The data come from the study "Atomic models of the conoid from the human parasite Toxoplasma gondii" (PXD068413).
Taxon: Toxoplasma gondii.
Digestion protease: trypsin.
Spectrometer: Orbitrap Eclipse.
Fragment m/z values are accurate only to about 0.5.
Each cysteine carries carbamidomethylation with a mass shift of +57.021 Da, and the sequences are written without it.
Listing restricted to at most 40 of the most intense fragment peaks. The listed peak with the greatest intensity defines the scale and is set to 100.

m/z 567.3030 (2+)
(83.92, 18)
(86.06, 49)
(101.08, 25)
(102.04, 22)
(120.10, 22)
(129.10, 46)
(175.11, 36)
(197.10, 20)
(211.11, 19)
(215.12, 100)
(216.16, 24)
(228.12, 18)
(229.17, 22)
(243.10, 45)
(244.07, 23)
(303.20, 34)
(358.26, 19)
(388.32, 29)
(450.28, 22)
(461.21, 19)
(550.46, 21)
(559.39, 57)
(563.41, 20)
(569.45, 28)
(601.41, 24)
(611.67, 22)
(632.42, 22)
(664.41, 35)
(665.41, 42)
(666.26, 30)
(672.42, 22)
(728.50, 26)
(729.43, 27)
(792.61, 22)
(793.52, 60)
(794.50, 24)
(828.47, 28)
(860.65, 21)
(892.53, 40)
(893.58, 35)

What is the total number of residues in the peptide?
9 residues.

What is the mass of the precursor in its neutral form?
That works out to 1132.591 Da: (m/z − 1.00728) × 2.

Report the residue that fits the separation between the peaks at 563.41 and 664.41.
A difference of 101.00 is observed; it matches threonine (T), residue mass 101.05.

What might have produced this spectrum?
EIVQTLM(+15.99)QR
Est. probability: 99%

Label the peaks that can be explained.
86.06 -> imm L/I | 175.11 -> y1 | 215.12 -> a2 | 243.10 -> b2 | 303.20 -> y2 | 450.28 -> y3 | 563.41 -> y4 | 664.41 -> y5